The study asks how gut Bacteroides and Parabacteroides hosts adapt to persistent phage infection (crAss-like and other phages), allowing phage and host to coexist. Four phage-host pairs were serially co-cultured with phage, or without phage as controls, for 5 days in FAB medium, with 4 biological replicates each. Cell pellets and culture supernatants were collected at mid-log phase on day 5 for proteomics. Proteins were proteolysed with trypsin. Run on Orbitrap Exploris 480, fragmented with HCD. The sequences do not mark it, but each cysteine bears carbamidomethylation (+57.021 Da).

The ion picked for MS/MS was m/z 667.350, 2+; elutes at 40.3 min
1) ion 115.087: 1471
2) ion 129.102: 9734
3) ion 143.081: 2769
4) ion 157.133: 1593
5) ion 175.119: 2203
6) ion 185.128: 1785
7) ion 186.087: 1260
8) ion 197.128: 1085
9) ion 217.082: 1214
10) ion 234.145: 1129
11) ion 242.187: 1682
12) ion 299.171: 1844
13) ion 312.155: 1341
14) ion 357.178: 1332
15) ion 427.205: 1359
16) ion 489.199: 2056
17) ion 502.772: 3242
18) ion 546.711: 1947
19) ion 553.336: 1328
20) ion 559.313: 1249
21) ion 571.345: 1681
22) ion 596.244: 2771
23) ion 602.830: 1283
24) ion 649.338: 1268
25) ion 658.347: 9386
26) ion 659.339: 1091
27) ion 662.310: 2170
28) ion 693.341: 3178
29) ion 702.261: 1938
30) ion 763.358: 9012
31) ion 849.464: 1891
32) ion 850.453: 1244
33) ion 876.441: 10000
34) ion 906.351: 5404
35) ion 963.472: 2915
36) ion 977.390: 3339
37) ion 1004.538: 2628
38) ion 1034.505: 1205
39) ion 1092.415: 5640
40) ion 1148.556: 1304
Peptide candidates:
1) ESLKLTTEQER, 99%
Molecular formula: C55H96N16O22 | Backbone bonds with an ion: 7 of 10 | Observed mass: 1332.685 Da
Fragment ions: [(175.119, "y1"), (662.310, "y5"), (763.358, "y6"), (876.441, "y7"), (1004.538, "y8"), (502.772, "y8^2"), (559.313, "y9^2"), (602.830, "y10^2"), (217.082, "b2"), (571.345, "b5"), (312.155, "b3-H2O"), (553.336, "b5-H2O"), (658.347, "precursor-H2O^2"), (242.187, "internal LK")]
Another precursor seems to contribute: AAVDAGFCDHDR, charge 2, m/z 667.28; its peaks: b2 143.081, b4 357.178, y3 427.205, y5 702.261, y7 906.351, y8 977.390, y9 1092.415